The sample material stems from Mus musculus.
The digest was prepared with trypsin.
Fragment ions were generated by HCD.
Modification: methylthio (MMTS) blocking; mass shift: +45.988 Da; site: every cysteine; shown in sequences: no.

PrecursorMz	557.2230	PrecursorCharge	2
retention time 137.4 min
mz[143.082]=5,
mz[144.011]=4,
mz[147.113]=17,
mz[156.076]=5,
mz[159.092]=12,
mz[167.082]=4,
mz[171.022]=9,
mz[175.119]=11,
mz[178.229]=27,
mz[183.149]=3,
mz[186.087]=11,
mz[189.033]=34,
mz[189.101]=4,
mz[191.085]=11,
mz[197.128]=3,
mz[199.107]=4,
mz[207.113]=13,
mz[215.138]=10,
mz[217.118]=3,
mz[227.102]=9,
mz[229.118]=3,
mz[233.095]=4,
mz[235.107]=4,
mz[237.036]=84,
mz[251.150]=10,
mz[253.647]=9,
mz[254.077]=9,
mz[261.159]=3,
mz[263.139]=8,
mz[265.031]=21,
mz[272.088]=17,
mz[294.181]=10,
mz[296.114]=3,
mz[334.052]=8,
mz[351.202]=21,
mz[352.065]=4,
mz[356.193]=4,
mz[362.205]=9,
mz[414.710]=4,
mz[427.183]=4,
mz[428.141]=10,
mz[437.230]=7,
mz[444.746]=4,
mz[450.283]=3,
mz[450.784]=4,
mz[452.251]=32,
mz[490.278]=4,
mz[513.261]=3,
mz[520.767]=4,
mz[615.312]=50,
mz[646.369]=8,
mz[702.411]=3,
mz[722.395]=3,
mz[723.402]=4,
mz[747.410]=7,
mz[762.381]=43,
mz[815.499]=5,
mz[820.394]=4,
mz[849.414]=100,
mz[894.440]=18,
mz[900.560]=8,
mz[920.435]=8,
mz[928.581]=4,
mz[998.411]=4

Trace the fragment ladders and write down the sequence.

At charge 2+, a precursor m/z of 557.2230 gives a neutral mass of 1112.431 Da.

From the C-terminus, the y series, with water plus one proton (19.018) as its origin:
y1 147.113: +128.095 = K
y2 294.181: +147.068 = F
y3 351.202: +57.021 = G
y4 452.251: +101.049 = T
y5 615.312: +163.061 = Y
y6 762.381: +147.069 = F
y7 849.414: +87.033 = S
y8 998.411: +148.997 = C(+45.99)
Subtract the last y ion from the whole peptide (MH+): 115.03 = D

b ions read from the N-terminal end; the starting point is a proton (1.007):
b2 265.031: +264.024 = a gap consistent with C(+45.99) + D
b3 352.065: +87.034 = S

matched_peptide = DCSFYTGFK; calculated_mass = 1112.431 Da.

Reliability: almost certain, 99%
Labelled peaks:
- 849.414: y7
- 237.036: a2
- 615.312: y5
- 762.381: y6
- 452.251: y4
- 351.202: y3
- 265.031: b2
- 147.113: y1
- 207.113: int(SF-CO)
- 294.181: y2
- 334.052: b3-H2O
- 235.107: int(SF)
- 998.411: y8
- 352.065: b3